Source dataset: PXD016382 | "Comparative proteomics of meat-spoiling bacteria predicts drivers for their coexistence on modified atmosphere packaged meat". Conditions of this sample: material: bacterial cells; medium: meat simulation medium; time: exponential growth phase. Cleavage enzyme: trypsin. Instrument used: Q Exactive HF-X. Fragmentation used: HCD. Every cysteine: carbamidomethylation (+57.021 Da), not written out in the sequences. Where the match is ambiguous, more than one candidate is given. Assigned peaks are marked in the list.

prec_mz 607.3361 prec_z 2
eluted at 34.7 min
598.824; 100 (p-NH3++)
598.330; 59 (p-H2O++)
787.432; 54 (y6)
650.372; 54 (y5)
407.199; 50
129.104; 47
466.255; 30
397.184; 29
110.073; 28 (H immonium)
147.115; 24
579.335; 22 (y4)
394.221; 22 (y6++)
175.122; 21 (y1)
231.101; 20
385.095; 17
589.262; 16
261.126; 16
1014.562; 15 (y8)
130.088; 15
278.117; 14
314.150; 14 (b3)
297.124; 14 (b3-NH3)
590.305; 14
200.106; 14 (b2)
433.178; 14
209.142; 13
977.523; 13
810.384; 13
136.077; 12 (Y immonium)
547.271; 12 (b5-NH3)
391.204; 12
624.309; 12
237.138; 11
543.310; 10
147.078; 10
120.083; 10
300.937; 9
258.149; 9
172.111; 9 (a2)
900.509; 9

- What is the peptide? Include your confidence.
  QANLHALYQR, firm, 99%

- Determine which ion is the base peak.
  The annotation at m/z 598.824 is p-NH3++, which stands for the whole peptide after loss of ammonia.

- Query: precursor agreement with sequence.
  Using the theoretical m/z of 607.3255, one obtains an error of +17.5 ppm.

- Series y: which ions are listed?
  y1, y4, y5, y6 and y8.

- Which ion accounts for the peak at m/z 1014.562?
  The peak at m/z 1014.562 comes from y8, that is, the last 8 residues (NLHALYQR), charge 1+.